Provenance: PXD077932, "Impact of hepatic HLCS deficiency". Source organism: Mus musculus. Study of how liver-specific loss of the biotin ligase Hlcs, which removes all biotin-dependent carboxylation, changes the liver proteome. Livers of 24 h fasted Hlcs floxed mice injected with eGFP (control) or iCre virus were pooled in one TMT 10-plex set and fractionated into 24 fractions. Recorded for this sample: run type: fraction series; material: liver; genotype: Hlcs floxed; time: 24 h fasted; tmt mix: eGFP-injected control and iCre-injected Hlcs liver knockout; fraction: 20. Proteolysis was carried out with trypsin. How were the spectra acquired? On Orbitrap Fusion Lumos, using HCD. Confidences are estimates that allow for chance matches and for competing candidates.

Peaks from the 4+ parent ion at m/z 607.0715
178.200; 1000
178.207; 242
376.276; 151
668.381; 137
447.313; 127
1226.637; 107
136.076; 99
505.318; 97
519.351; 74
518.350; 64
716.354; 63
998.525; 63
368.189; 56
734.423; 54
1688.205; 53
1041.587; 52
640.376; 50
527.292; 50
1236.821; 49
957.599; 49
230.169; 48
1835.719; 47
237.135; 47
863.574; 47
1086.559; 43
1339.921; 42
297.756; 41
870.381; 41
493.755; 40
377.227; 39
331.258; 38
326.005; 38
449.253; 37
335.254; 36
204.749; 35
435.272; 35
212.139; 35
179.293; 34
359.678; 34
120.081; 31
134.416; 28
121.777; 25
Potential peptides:
1. RIQEITEQLDITTSEYEK[+229.1629] | good, 90%
Mods: a TMT 6/10/11-plex tag on K18
Elemental formula: C102[13C]4H174N25[15N]O38
Monoisotopic mass: 2424.2587 Da
Intensity explained: 24%
Cleavages seen: 8 of 17
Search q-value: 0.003
Source protein: 60 kDa heat shock protein, mitochondrial (Hspd1, P63038)
Position in protein: 370-387
Residues the ladder does not order: R1-E4, T6-Q8, L9-D10, T12-E15
Explained peaks:
178.200; 1000 <unassigned>
178.207; 242 <unassigned>
376.276; 151 <y(1)>
668.381; 137 <y(3)>
447.313; 127 <unassigned>
1226.637; 107 <b(10)>
136.076; 99 <imm(Y)>
505.318; 97 <y(2)>
519.351; 74 <unassigned>
518.350; 64 <unassigned>
716.354; 63 <unassigned>
998.525; 63 <b(8)>
368.189; 56 <unassigned>
734.423; 54 <unassigned>
1688.205; 53 <unassigned>
1041.587; 52 <unassigned>
640.376; 50 <b(5)>
527.292; 50 <b(4)>
1236.821; 49 <unassigned>
957.599; 49 <unassigned>
230.169; 48 <cleaved tag>
1835.719; 47 <unassigned>
237.135; 47 <unassigned>
863.574; 47 <unassigned>
1086.559; 43 <y(7)>
1339.921; 42 <unassigned>
297.756; 41 <unassigned>
870.381; 41 <unassigned>
493.755; 40 <unassigned>
377.227; 39 <unassigned>
331.258; 38 <unassigned>
326.005; 38 <unassigned>
449.253; 37 <unassigned>
335.254; 36 <unassigned>
204.749; 35 <unassigned>
435.272; 35 <unassigned>
212.139; 35 <unassigned>
179.293; 34 <unassigned>
359.678; 34 <unassigned>
120.081; 31 <unassigned>
134.416; 28 <unassigned>
121.777; 25 <unassigned>